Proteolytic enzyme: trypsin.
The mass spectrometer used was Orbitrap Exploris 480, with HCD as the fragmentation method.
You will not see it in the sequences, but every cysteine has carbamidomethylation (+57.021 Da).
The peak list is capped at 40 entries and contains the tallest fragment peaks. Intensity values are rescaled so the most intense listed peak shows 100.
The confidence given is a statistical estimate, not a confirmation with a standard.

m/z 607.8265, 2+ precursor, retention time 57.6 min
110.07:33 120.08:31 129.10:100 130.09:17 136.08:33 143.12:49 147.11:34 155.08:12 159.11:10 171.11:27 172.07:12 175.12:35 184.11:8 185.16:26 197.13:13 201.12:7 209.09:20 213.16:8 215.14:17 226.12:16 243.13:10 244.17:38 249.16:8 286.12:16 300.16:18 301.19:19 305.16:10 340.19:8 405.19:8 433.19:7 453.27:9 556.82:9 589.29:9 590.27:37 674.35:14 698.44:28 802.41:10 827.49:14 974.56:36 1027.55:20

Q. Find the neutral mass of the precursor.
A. The value is 1213.638 Da, the product of (m/z − 1.00728) and 2.

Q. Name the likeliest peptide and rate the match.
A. GIEIQGEMIPK
Probability correct: 99%

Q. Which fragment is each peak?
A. y1+ = 147.11, y2+ = 244.17, y6+ = 674.35, y7+ = 802.41, b2+ = 171.11, b3+ = 300.16, y1-H2O+ = 129.10, y1-NH3+ = 130.09, a2+ = 143.12

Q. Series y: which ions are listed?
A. y1, y2, y6 and y7.

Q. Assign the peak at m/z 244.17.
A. The peak at m/z 244.17 is the ion y2+, which here means the last 2 residues (PK), charge 1+.

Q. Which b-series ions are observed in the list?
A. b2 and b3.

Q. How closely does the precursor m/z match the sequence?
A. With a calculated m/z of 607.8261, the error comes to +0.6 ppm.